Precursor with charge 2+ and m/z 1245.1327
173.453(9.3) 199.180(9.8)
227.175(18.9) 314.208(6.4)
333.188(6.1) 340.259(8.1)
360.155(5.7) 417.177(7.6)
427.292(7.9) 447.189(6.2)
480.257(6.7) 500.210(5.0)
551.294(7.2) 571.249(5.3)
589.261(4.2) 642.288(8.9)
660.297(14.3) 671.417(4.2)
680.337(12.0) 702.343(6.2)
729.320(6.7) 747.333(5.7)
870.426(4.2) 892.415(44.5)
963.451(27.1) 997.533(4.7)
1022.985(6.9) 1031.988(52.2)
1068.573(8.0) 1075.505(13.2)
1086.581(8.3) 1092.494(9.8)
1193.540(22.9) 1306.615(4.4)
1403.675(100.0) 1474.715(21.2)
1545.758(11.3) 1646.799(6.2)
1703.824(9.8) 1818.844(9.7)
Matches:
- ILLSPFN[Deamidated]GTAAPITEAPDEAFASR (confidence 0.99)
Modified residues: deamidation on N7
Chemical formula: C112H173N27O37
Precursor error: +0.9 ppm
Cleavages seen: 18 of 23
Observed mass: 2488.251 Da
Residues the ladder does not order: P5-F6, P17-D18, A22-R24
Assigned peaks: y3 +ASR at 333.188, y4 +F at 480.257, y5 +A at 551.294, y6 +E at 680.337, y8 +PD at 892.415, y9 +A at 963.451, y10 +E at 1092.494, y11 +T at 1193.540, y12 +I at 1306.615, y13 +P at 1403.675, y13^2+ at 702.343, y14 +A at 1474.715, y15 +A at 1545.758, y16 +T at 1646.799, y17 +G at 1703.824, y18 +N[Deamidated] at 1818.844, y20^2+ +PF at 1031.988, y21^2+ +S at 1075.505, b2 +IL at 227.175, b3 +L at 340.259, b4 +S at 427.292, b6 +PF at 671.417, b11 at 1086.581, y20-H2O^2+ at 1022.985, b10-H2O at 997.533, b11-H2O at 1068.573, a2 at 199.180, int. LLS at 314.208, int. PFN[Deamidated] at 360.155, int. PFN[Deamidated]G at 417.177, int. SPFN[Deamidated] at 447.189, int. PFN[Deamidated]GTA at 589.261

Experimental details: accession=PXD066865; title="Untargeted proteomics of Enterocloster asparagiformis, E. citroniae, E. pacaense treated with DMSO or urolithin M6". The sample: material: cell lysate; treatment: vehicle (DMSO); time: 4 h. The sample was digested using trypsin. The mass spectrometer was Orbitrap Fusion.